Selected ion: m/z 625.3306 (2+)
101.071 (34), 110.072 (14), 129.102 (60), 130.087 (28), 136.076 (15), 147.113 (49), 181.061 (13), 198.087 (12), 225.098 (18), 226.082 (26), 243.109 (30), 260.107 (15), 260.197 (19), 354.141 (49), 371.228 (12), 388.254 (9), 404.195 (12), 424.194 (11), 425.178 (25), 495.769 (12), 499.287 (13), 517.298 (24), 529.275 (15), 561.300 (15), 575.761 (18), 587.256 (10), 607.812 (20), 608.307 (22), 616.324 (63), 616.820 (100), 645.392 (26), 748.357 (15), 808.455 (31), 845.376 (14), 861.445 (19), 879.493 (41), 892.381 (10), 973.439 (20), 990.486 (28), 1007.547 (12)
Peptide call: QNQAYKEQIK (firm)
PTMs: none
Formula: C54H88N16O18
Monoisotopic mass: 1248.6463 Da
Share of listed intensity explained: 78%
Cleavages seen: 9 of 9
Protein: Vitellogenin-1-like isoform X1 (LOC116292966, A0A6P8HU09)
Residues: 311-320
Residues whose order the peaks leave open: none
What each peak is:
* 101.071 = a1
* 129.102 = y1-H2O
* 130.087 = y1-NH3
* 136.076 = imm. Y
* 147.113 = y1
* 225.098 = b2-H2O
* 226.082 = b2-NH3
* 243.109 = b2
* 260.197 = y2
* 354.141 = b3-NH3
* 371.228 = y3-NH3
* 388.254 = y3
* 424.194 = b4-H2O
* 425.178 = b4-NH3
* 495.769 = y8-NH3++
* 499.287 = y4-H2O
* 517.298 = y4
* 561.300 = y9++
* 587.256 = b5-H2O
* 616.324 = parent-H2O++
* 616.820 = parent-NH3++
* 645.392 = y5
* 808.455 = y6
* 845.376 = b7-NH3
* 879.493 = y7
* 973.439 = b8-NH3
* 1007.547 = y8

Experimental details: The sample under study is from Actinia fragacea. The protein sample was treated with trypsin for digestion. Setup: Q Exactive HF, HCD.